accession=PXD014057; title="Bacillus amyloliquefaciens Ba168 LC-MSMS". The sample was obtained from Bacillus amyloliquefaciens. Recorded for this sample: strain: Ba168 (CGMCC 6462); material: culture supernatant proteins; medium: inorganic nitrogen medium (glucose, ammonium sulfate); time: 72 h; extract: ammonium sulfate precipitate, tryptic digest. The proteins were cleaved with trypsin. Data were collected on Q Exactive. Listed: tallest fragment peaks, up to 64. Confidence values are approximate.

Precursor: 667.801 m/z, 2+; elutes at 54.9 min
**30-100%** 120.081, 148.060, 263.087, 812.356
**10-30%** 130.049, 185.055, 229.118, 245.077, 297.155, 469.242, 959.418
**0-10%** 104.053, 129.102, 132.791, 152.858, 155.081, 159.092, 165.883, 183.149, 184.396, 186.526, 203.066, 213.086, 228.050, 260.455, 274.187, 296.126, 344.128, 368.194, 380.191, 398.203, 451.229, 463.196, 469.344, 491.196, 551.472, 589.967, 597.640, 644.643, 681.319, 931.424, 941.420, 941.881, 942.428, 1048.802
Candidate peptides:
  APAGATPDMFLDE - near certain, 99%
Modified residues: none; Bond coverage: 8 of 12; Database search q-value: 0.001; Order not fixed by the main ion series: A1-G4, P7-D8
Annotation: 104.053 [imm(M)] | 120.081 [imm(F)] | 130.049 [y1-18] | 148.060 [y1] | 213.086 [int PD] | 229.118 [int LD] | 245.077 [y2-18] | 263.087 [y2] | 297.155 [b4] | 344.128 [int PDM] | 368.194 [b5] | 398.203 [int PAGAT] | 451.229 [b6-18] | 469.242 [b6] | 491.196 [int PDMF] | 681.319 [b8] | 812.356 [b9] | 941.420 [b10-18] | 942.428 [b10-18+i] | 959.418 [b10]